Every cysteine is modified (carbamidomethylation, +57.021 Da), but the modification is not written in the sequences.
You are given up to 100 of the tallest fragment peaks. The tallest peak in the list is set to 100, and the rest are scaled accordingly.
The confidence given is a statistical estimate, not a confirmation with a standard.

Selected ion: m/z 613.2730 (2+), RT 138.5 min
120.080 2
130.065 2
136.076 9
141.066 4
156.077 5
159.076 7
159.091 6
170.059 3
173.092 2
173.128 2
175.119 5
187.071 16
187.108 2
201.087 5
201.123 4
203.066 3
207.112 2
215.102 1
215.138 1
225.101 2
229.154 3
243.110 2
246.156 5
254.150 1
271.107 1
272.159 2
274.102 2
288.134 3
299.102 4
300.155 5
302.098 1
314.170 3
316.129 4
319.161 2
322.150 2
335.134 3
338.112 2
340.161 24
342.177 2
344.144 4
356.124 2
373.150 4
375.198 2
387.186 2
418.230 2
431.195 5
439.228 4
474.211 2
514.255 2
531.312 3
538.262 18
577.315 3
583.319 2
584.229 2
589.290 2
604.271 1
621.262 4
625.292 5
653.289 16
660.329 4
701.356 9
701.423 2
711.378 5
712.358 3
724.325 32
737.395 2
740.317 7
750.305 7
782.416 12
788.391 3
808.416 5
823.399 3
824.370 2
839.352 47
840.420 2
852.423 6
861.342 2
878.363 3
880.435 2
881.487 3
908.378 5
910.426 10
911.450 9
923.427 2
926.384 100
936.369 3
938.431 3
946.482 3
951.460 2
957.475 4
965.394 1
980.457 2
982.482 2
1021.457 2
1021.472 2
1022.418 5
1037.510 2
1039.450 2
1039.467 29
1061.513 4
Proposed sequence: GELSDADYEAR (prob. 99%)
Modifications: none
Chemical formula: C50H76N14O22
Calculated monoisotopic mass: 1224.5259 Da
Intensity explained: 55%
Bond coverage: 9 of 10
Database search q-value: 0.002
Peak identities: 136.076 [immonium Y] | 159.076 [a2] | 173.092 [internal-EA-CO] | 173.128 [internal-LS-CO] | 175.119 [y1] | 187.071 [b2] | 201.087 [internal-EA] | 201.123 [internal-LS] | 203.066 [internal-SD] | 246.156 [y2] | 272.159 [a3] | 274.102 [internal-SDA] | 300.155 [b3] | 302.098 [internal-DAD] | 375.198 [y3] | 387.186 [b4] | 538.262 [y4] | 653.289 [y5] | 724.325 [y6] | 839.352 [y7] | 908.378 [y8-H2O] | 926.384 [y8] | 1021.457 [y9-H2O] | 1039.467 [y9]

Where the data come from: The sample under study is from Schaalia odontolytica. Sample details: material: cell wall; medium: brain heart infusion (BHI) broth; time: 24 h growth; extract: mutanolysin-released cell wall proteins. Digested with trypsin. Which instrument? Orbitrap Fusion.